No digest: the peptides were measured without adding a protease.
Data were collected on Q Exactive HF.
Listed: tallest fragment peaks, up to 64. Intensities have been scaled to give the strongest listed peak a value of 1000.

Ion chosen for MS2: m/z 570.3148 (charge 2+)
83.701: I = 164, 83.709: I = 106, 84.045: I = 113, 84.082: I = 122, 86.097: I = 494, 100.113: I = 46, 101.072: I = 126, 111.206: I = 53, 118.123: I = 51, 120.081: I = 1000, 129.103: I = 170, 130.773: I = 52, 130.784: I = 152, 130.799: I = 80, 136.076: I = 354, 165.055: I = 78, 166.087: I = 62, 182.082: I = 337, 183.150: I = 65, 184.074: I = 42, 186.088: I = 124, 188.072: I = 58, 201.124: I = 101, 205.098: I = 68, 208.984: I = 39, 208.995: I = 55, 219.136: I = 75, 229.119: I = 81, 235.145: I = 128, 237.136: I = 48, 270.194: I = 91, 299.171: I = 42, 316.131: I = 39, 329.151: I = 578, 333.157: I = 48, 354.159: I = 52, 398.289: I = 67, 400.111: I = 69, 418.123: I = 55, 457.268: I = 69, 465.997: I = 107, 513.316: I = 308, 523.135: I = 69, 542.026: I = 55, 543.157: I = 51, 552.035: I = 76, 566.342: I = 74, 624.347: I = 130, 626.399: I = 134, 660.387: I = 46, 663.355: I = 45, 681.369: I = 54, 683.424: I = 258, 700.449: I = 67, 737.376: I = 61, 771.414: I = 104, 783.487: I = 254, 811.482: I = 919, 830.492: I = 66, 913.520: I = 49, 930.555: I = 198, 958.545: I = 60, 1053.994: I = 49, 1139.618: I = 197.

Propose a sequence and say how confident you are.
1) RIKDLGQFY (0.99)

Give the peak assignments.
imm(Q-NH3): 84.045
imm(K-NH3): 84.082
imm(L/I): 86.097
imm(Q): 101.072
imm(F): 120.081
imm(Y): 136.076
y1+: 182.082
int(GQ): 186.088
int(DL-CO): 201.124
int(DL): 229.119
b2+: 270.194
int(LGQ): 299.171
y2+: 329.151
int(GQF): 333.157
b3+: 398.289
b4+: 513.316
b5+: 626.399
b6+: 683.424
a7+: 783.487
b7+: 811.482
a8+: 930.555
b8+: 958.545
prec+: 1139.618

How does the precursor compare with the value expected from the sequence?
theoretical_mz=570.3140; error=+1.4 ppm.